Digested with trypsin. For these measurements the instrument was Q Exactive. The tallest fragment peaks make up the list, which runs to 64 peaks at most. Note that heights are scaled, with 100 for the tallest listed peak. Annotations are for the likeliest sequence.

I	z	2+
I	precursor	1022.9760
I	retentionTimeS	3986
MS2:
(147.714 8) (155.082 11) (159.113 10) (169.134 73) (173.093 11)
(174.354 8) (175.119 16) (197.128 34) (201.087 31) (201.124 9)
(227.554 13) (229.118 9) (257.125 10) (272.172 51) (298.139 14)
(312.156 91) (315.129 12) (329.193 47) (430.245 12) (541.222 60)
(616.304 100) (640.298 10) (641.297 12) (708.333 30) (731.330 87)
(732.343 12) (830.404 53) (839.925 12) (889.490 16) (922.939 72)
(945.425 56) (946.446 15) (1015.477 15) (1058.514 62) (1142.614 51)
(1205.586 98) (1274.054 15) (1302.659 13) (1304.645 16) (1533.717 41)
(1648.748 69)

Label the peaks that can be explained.
155.082 internal PG
169.134 internal PV-CO
173.093 a2
175.119 y1
197.128 internal PV
201.087 b2
201.124 internal LD-CO
229.118 internal LD
298.139 b3
312.156 internal PVD
329.193 y3
430.245 y4
541.222 internal PVDGGD
616.304 y6
731.330 y7
830.404 y8
922.939 y18++
945.425 y9
1058.514 y10
1205.586 y11
1304.645 y12
1533.717 y15
1648.748 y16

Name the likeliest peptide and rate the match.
AEPVDGGDVFLDVDGETPGR
Confidence: near certain, 99%
Competing matches: none found

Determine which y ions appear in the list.
y1, y3, y4, y6, y7, y8, y9, y10, y11, y12, y15, y16 and y18.

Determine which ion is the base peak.
That peak, m/z 616.304, is y6: the last 6 residues (GETPGR), charge 1+.

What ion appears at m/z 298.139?
That's b3 at m/z 298.139, in other words the first 3 residues (AEP), charge 1+.

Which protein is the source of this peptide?
DAGKc domain-containing protein (MXAN_4683, Q1D3C4), residues 272 to 291.